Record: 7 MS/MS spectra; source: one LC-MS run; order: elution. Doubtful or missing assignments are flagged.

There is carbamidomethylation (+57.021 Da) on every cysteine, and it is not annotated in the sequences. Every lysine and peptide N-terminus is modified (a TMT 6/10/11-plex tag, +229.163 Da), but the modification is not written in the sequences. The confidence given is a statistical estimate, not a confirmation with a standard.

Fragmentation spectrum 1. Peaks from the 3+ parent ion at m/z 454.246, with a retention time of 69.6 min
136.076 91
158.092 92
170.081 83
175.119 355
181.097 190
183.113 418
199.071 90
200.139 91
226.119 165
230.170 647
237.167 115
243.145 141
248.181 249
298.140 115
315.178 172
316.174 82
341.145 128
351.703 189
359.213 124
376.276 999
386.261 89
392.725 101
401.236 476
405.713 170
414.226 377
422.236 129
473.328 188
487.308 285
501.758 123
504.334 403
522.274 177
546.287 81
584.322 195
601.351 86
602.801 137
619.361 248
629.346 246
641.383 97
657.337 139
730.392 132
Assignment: EYHRELER - fairly confident, 90%
Molecular formula: C56[13C]4H94N17[15N]O18; Calculated mass: 1359.7098 Da; Intensity explained: 20%; From protein: Dedicator of cytokinesis protein 6 (DOCK6, Q96HP0); Residues: 1998-2005
Ion assignments:
136.076 91 imm. Y
158.092 92 y1-NH3
170.081 83 ?
175.119 355 y1
181.097 190 ?
183.113 418 ?
199.071 90 ?
200.139 91 ?
226.119 165 ?
230.170 647 cleaved tag
237.167 115 ?
243.145 141 ?
248.181 249 ?
298.140 115 ?
315.178 172 ?
316.174 82 ?
341.145 128 ?
351.703 189 ?
359.213 124 b1
376.276 999 ?
386.261 89 ?
392.725 101 ?
401.236 476 ?
405.713 170 ?
414.226 377 ?
422.236 129 ?
473.328 188 ?
487.308 285 ?
501.758 123 y7++
504.334 403 ?
522.274 177 b2
546.287 81 y4
584.322 195 ?
601.351 86 ?
602.801 137 ?
619.361 248 ?
629.346 246 ?
641.383 97 ?
657.337 139 ?
730.392 132 ?

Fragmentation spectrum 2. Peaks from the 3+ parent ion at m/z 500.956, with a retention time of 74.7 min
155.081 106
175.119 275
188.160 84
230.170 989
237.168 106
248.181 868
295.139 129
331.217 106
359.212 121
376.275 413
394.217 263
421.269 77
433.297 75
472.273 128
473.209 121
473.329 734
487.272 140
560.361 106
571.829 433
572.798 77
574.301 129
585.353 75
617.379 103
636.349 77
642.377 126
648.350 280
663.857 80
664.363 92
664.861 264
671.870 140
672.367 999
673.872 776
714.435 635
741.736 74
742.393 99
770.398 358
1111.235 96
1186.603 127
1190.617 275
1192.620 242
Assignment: EGASGRPGSPK - confident, 99%
Molecular formula: C58[13C]8H111N17[15N]2O20; Calculated mass: 1499.8462 Da; Intensity explained: 45%; From protein: TNFAIP3-interacting protein 1 (TNIP1, Q15025); Residues: 258-268
Ion assignments:
155.081 106 ?
175.119 275 ?
188.160 84 ?
230.170 989 cleaved tag
237.168 106 y2++
248.181 868 ?
295.139 129 ?
331.217 106 a1
359.212 121 b1
376.275 413 y1
394.217 263 b6++
421.269 77 ?
433.297 75 ?
472.273 128 ?
473.209 121 ?
473.329 734 y2
487.272 140 b3
560.361 106 y3
571.829 433 y10++
572.798 77 ?
574.301 129 b4
585.353 75 ?
617.379 103 y4
636.349 77 ?
642.377 126 ?
648.350 280 ?
663.857 80 ?
664.363 92 ?
664.861 264 ?
671.870 140 ?
672.367 999 ?
673.872 776 ?
714.435 635 y5
741.736 74 ?
742.393 99 ?
770.398 358 b6-NH3
1111.235 96 ?
1186.603 127 ?
1190.617 275 ?
1192.620 242 ?

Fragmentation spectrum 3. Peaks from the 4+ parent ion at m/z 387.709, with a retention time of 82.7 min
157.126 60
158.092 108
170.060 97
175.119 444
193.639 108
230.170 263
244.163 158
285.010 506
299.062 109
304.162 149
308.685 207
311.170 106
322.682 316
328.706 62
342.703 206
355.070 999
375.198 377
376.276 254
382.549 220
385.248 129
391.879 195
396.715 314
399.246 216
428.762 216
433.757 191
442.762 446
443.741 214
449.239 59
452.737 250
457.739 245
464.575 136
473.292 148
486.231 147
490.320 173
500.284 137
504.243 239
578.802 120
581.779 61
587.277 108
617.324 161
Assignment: REEMRLEAER - confident, 99%
Molecular formula: C60[13C]4H111N20[15N]O21S; Calculated mass: 1546.8089 Da; Intensity explained: 38%; From protein: Caldesmon (CALD1, Q05682); Residues: 15-24
Ion assignments:
157.126 60 ?
158.092 108 y1-NH3
170.060 97 ?
175.119 444 y1
193.639 108 b1++
230.170 263 cleaved tag
244.163 158 ?
285.010 506 ?
299.062 109 ?
304.162 149 y2
308.685 207 ?
311.170 106 b5+++
322.682 316 b3++
328.706 62 ?
342.703 206 ?
355.070 999 ?
375.198 377 y3
376.276 254 ?
382.549 220 ?
385.248 129 ?
391.879 195 b7+++
396.715 314 ?
399.246 216 ?
428.762 216 ?
433.757 191 ?
442.762 446 ?
443.741 214 ?
449.239 59 ?
452.737 250 y7++
457.739 245 b5-NH3++
464.575 136 ?
473.292 148 ?
486.231 147 y4-H2O
490.320 173 ?
500.284 137 ?
504.243 239 y4
578.802 120 b7-NH3++
581.779 61 y9++
587.277 108 ?
617.324 161 y5

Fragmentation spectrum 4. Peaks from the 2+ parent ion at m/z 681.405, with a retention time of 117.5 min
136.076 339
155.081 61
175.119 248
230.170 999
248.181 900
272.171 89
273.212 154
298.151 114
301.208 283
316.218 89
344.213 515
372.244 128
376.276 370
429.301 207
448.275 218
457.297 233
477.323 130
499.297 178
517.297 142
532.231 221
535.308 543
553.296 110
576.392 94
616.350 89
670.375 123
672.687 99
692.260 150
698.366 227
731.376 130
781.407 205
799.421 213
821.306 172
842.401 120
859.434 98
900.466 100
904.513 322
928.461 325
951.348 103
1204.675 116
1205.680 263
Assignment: NIPCAVTK isolated at M+1 - leaning, 80%
Ion assignments:
136.076 339 ?
155.081 61 ?
175.119 248 ?
230.170 999 cleaved tag
248.181 900 ?
272.171 89 ?
273.212 154 ?
298.151 114 ?
301.208 283 ?
316.218 89 a1
344.213 515 b1
372.244 128 ?
376.276 370 y1
429.301 207 a2
448.275 218 ?
457.297 233 b2
477.323 130 y2
499.297 178 ?
517.297 142 ?
532.231 221 ?
535.308 543 ?
553.296 110 ?
576.392 94 y3
616.350 89 ?
670.375 123 ?
672.687 99 ?
692.260 150 ?
698.366 227 ?
731.376 130 ?
781.407 205 ?
799.421 213 ?
821.306 172 ?
842.401 120 ?
859.434 98 ?
900.466 100 ?
904.513 322 y6
928.461 325 ?
951.348 103 ?
1204.675 116 ?
1205.680 263 ?

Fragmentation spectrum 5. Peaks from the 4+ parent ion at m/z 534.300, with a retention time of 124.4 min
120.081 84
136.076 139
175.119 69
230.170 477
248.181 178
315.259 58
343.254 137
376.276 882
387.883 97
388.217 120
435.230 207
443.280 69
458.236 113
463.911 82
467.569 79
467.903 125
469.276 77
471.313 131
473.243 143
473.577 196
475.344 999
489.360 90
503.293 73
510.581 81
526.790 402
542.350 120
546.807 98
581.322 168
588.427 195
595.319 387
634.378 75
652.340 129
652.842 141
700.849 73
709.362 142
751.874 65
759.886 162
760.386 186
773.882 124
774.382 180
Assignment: LQYFRDHNNEIVK - confident, 99%
Molecular formula: C91[13C]8H154N24[15N]2O26; Calculated mass: 2133.1737 Da; Intensity explained: 73%; From protein: Ras GTPase-activating-like protein IQGAP2 (IQGAP2, Q13576); Residues: 744-756
Ion assignments:
120.081 84 imm. F
136.076 139 imm. Y
175.119 69 ?
230.170 477 cleaved tag
248.181 178 ?
315.259 58 a1
343.254 137 b1
376.276 882 y1
387.883 97 ?
388.217 120 ?
435.230 207 b8+++
443.280 69 ?
458.236 113 ?
463.911 82 ?
467.569 79 ?
467.903 125 ?
469.276 77 b5++
471.313 131 b2
473.243 143 b9+++
473.577 196 b9+++ iso1
475.344 999 y2
489.360 90 ?
503.293 73 ?
510.581 81 ?
526.790 402 b6++
542.350 120 ?
546.807 98 ?
581.322 168 ?
588.427 195 y3
595.319 387 b7++
634.378 75 b3
652.340 129 b8++
652.842 141 b8++ iso1
700.849 73 b9-NH3++
709.362 142 b9++
751.874 65 ?
759.886 162 ?
760.386 186 ?
773.882 124 b10++
774.382 180 b10++ iso1

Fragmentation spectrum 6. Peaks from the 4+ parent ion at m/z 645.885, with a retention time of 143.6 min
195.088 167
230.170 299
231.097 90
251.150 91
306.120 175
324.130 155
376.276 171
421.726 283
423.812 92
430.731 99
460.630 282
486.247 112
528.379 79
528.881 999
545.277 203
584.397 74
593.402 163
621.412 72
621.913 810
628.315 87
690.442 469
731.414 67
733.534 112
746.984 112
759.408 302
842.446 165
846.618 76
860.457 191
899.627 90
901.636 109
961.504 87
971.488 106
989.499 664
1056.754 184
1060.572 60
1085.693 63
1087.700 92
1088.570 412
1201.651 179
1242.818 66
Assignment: EGETITEVIHGEPIIKK - confident, 99%
Molecular formula: C108[13C]12H201N24[15N]3O34; Calculated mass: 2579.5143 Da; Intensity explained: 88%; From protein: Periostin (POSTN, Q15063); Residues: 716-732
Ion assignments:
195.088 167 internal-HG
230.170 299 cleaved tag
231.097 90 internal-ET
251.150 91 internal-IH
306.120 175 internal-HGE-H2O
324.130 155 internal-HGE
376.276 171 y1
421.726 283 ?
423.812 92 y3++
430.731 99 ?
460.630 282 y8+++
486.247 112 ?
528.379 79 ?
528.881 999 y5++
545.277 203 b3
584.397 74 y6-H2O++
593.402 163 y6++
621.412 72 ?
621.913 810 y7++
628.315 87 b4-H2O
690.442 469 y8++
731.414 67 a5
733.534 112 y2
746.984 112 y9++
759.408 302 b5
842.446 165 b6-H2O
846.618 76 y3
860.457 191 b6
899.627 90 ?
901.636 109 ?
961.504 87 a7
971.488 106 b7-H2O
989.499 664 b7
1056.754 184 y5
1060.572 60 a8
1085.693 63 ?
1087.700 92 ?
1088.570 412 b8
1201.651 179 b9
1242.818 66 y7

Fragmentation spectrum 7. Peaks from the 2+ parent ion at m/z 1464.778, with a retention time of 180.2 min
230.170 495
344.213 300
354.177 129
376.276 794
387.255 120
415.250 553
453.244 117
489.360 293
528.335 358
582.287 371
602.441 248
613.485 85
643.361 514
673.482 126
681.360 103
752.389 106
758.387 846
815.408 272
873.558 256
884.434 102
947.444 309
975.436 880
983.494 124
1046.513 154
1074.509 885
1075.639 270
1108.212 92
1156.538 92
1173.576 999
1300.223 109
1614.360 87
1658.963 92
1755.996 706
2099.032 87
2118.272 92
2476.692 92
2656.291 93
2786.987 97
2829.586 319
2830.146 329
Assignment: NAIDDGCVVPGAGAVEVAMAEALIK - confident, 99%
Molecular formula: C121[13C]8H216N30[15N]2O40S2; Calculated mass: 2927.5502 Da; Intensity explained: 80%; From protein: T-complex protein 1 subunit zeta (CCT6A, P40227); Residues: 400-424
Ion assignments:
230.170 495 cleaved tag
344.213 300 b1
354.177 129 internal-PGAGA
376.276 794 y1
387.255 120 a2
415.250 553 b2
453.244 117 internal-PGAGAV
489.360 293 y2
528.335 358 b3
582.287 371 ?
602.441 248 y3
613.485 85 ?
643.361 514 b4
673.482 126 y4
681.360 103 ?
752.389 106 ?
758.387 846 b5
815.408 272 b6
873.558 256 y6
884.434 102 ?
947.444 309 a7
975.436 880 b7
983.494 124 ?
1046.513 154 a8
1074.509 885 b8
1075.639 270 y8
1108.212 92 ?
1156.538 92 b9-NH3
1173.576 999 b9
1300.223 109 ?
1614.360 87 ?
1658.963 92 ?
1755.996 706 y16
2099.032 87 ?
2118.272 92 ?
2476.692 92 ?
2656.291 93 ?
2786.987 97 ?
2829.586 319 ?
2830.146 329 ?

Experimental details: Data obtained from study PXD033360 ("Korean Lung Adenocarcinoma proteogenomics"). The sample is from Homo sapiens. Sample details: material: lung tissue; clinical group: never-smoker lung adenocarcinoma without EGFR or ALK alteration; extract: tryptic peptides, high-pH reversed-phase fraction, global proteome; fraction: 11. The digesting enzyme was trypsin. Spectra were acquired by HCD fragmentation; the instrument was Q Exactive.